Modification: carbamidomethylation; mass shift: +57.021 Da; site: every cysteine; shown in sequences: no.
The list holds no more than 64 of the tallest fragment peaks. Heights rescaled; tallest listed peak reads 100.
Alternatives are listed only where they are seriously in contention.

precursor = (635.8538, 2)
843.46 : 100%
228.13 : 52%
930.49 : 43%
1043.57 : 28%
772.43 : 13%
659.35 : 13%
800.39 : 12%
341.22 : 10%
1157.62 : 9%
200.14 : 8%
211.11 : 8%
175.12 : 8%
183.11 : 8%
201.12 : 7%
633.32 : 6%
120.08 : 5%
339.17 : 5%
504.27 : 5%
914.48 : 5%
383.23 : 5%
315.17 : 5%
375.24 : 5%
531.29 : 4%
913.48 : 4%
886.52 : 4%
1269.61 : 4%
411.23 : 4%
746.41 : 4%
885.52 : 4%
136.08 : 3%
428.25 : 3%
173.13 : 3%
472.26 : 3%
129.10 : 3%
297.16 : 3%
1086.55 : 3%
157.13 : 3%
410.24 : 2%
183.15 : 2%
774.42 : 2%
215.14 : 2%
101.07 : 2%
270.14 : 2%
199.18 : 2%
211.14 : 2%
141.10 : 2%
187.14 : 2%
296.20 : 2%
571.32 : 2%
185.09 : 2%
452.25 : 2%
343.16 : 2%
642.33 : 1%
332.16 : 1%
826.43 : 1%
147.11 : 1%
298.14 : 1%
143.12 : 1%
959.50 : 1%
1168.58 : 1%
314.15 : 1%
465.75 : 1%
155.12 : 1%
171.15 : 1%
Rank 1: INLSPLEETVR, probability 0.99
Precursor error: +0.1 ppm; Matched intensity: 72%; Bonds covered: 9 of 10; Protein: Transport protein USO1 (SMACR_09359, A0A8S8ZFR5); Location: 1235-1245; Neutral mass: 1269.693 Da; Order taken from the database: T9-V10
Fragment matches:
m/z 173.13: int(LS-28)
m/z 175.12: y(1)
m/z 183.11: int(LS-18)
m/z 183.15: int(PL-28)
m/z 185.09: int(SP)
m/z 200.14: a(2)
m/z 201.12: int(LS)
m/z 211.11: b(2)-17
m/z 211.14: int(PL)
m/z 228.13: b(2)
m/z 297.16: int(NLS-18)
m/z 315.17: int(NLS)
m/z 341.22: b(3)
m/z 375.24: y(3)
m/z 410.24: b(4)-18
m/z 411.23: b(4)-17
m/z 428.25: b(4)
m/z 465.75: y(8)^2
m/z 504.27: y(4)
m/z 633.32: y(5)
m/z 746.41: y(6)
m/z 826.43: y(7)-17
m/z 843.46: y(7)
m/z 930.49: y(8)
m/z 1043.57: y(9)
m/z 1157.62: y(10)

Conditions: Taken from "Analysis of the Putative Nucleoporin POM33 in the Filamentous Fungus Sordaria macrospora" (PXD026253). The sample material stems from Sordaria macrospora. Proteolytic enzyme: trypsin. MS used: Q Exactive HF. Fragment m/z values are singly charged equivalents where a charge could be assigned, and as recorded otherwise.